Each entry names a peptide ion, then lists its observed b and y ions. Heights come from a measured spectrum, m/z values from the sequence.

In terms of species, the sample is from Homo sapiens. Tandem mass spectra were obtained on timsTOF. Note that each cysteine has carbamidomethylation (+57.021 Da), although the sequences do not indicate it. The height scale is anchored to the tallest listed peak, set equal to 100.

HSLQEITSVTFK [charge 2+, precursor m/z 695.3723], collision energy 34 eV
225.098 49 b2
338.182 40 b3
395.229 61 y3
466.241 100 b4
581.329 52 y5
595.283 34 b5
682.377 56 y6
708.367 47 b6
795.461 59 y7
924.504 30 y8
1052.562 34 y9
1096.563 27 b10
1165.646 18 y10
1243.632 45 b11
1252.678 33 y11

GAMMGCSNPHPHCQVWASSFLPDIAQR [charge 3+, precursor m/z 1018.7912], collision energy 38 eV
487.299 23 y4
699.378 50 y6
812.462 25 y7
961.389 49 b17++
1006.494 73 y17++
1043.386 34 b10
1046.563 40 y9
1123.550 85 y19++
1133.595 34 y10
1178.498 48 b21++
1284.537 100 b23++
1390.711 25 y12

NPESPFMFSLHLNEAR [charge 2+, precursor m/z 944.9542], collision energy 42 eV
246.156 64 y2
341.146 80 b3
428.178 98 b4
489.242 60 y4
602.326 38 y5
672.299 97 b6
739.385 75 y6
803.339 79 b7
939.501 71 y8
950.408 67 b8
1086.569 80 y9
1150.524 100 b10
1217.609 71 y10
1461.731 67 y12
1548.763 98 y13
1643.752 35 b14
1677.805 75 y14

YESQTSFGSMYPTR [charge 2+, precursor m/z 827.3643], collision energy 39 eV
276.167 18 y2
293.113 42 b2
373.219 33 y3
508.204 24 b4
536.283 61 y4
609.251 35 b5
667.323 41 y5
696.284 35 b6
754.355 26 y6
811.377 100 y7
843.352 19 b7
900.373 12 b8
958.445 34 y8
1045.477 25 y9
1118.446 22 b10
1146.525 39 y10
1274.583 28 y11
1281.509 13 b11
1361.615 14 y12
1378.562 16 b12